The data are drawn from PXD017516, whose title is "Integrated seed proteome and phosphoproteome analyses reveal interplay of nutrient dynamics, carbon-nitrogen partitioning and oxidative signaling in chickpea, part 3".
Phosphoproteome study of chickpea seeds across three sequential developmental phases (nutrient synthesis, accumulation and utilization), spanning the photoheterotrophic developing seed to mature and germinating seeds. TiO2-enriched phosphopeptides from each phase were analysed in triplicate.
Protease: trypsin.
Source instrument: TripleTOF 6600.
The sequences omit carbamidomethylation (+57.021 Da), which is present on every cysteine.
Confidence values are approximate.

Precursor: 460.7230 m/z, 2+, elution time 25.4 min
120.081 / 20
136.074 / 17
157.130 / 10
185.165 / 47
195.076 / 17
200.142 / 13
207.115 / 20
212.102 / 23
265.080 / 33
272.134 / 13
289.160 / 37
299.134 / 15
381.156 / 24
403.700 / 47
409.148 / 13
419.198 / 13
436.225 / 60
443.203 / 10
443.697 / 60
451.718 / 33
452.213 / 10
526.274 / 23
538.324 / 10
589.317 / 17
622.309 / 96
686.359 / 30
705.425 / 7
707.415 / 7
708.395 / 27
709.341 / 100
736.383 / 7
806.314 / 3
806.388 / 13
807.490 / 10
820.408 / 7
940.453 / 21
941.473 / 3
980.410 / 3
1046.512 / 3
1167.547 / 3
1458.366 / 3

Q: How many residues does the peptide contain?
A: Peptide length = 7 residues.

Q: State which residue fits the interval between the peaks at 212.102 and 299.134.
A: Gap: 87.032 | Match: serine (S) | Residue mass: 87.032

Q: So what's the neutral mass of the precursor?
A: Mass (neutral) 919.431 Da, computed as (m/z − 1.00728) × 2.

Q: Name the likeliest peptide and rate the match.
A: NPSWFNR
Posterior probability: 0.99

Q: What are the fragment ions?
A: 709.341: y5; 622.309: y4; 436.225: y3; 403.700: y6(2+); 289.160: y2; 451.718: parent-H2O(2+); 212.102: b2; 120.081: F immonium; 195.076: b2-NH3; 299.134: b3; 272.134: y2-NH3; 419.198: y3-NH3; 806.388: y6; 452.213: parent-NH3(2+)

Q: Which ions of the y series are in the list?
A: y2, y3, y4, y5 and y6.

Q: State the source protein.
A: RNA helicase (LOC101492049, A0A1S2YX72), residues 677 to 683 (not unique: other genes encoding it, 1).